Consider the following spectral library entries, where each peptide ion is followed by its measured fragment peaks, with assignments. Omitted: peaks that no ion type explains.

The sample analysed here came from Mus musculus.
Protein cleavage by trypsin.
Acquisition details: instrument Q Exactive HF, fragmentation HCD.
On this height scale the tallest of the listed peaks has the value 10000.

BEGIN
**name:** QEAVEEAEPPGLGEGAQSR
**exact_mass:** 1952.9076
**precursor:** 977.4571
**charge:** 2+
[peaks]
175.118 = 266 y1;
201.086 = 273 int. EA;
229.117 = 236 int. VE;
230.112 = 315 a2;
240.096 = 294 b2-H2O;
241.080 = 287 b2-NH3;
258.107 = 1121 b2;
259.091 = 387 int. EE;
300.154 = 262 int. EAV;
311.134 = 461 b3-H2O;
312.117 = 723 b3-NH3;
329.144 = 1840 b3;
330.126 = 390 int. EEA;
358.160 = 202 int. VEE;
410.202 = 509 b4-H2O;
411.185 = 864 b4-NH3;
428.212 = 659 b4;
429.197 = 289 int. EAVE;
518.266 = 575 y5;
534.773 = 1549 y11 2+;
539.244 = 374 b5-H2O;
540.227 = 547 b5-NH3;
557.253 = 333 b5;
668.285 = 343 b6-H2O;
669.270 = 338 b6-NH3;
686.296 = 407 b6;
704.330 = 731 y7;
739.324 = 296 b7-H2O;
740.309 = 235 b7-NH3;
757.332 = 496 b7;
868.364 = 513 b8-H2O;
874.435 = 447 y9;
886.374 = 447 b8;
968.452 = 657 precursor-H2O 2+;
971.488 = 936 y10;
1050.532 = 377 y11-H2O;
1051.520 = 518 y11-NH3;
1068.538 = 10000 y11;
1197.579 = 1272 y12;
1268.617 = 1204 y13;
1397.659 = 809 y14;
1526.703 = 1193 y15;
1625.771 = 298 y16
END
P(correct): 0.99

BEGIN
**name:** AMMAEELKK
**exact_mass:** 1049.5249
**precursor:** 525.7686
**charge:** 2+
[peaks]
129.102 = 10000 y1-H2O;
130.086 = 3451 y1-NH3;
147.112 = 6041 y1;
175.089 = 6395 a2;
203.084 = 2975 b2;
275.206 = 1217 y2;
330.128 = 968 int. AEE;
388.290 = 721 y3;
461.168 = 826 int. MAEE;
646.374 = 953 y5;
700.387 = 937 y6-NH3;
717.412 = 3582 y6;
848.451 = 4752 y7
END
P(correct): 0.99

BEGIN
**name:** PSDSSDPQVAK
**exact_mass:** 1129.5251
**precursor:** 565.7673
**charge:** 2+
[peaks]
129.102 = 2484 y1-H2O;
130.086 = 1196 y1-NH3;
147.112 = 1964 y1;
157.097 = 4167 a2;
167.081 = 366 b2-H2O;
185.091 = 3333 b2;
200.138 = 405 y2-H2O;
203.066 = 539 int. SD;
218.149 = 2539 y2;
226.117 = 2510 int. PQ;
272.086 = 239 int. SDS-H2O;
282.107 = 1014 b3-H2O;
290.096 = 370 int. SDS;
300.117 = 1907 b3;
317.217 = 1542 y3;
325.186 = 1384 int. PQV;
359.153 = 281 a4;
369.139 = 352 b4-H2O;
387.149 = 722 b4;
396.223 = 927 int. PQVA;
456.170 = 270 b5-H2O;
542.328 = 10000 y5;
571.198 = 950 b6-H2O;
589.208 = 4062 b6;
657.356 = 600 y6;
744.386 = 1214 y7;
814.317 = 1631 b8;
831.417 = 2185 y8;
913.386 = 393 b9;
946.444 = 3560 y9;
1015.466 = 576 y10-H2O;
1033.475 = 7354 y10
END
P(correct): 0.99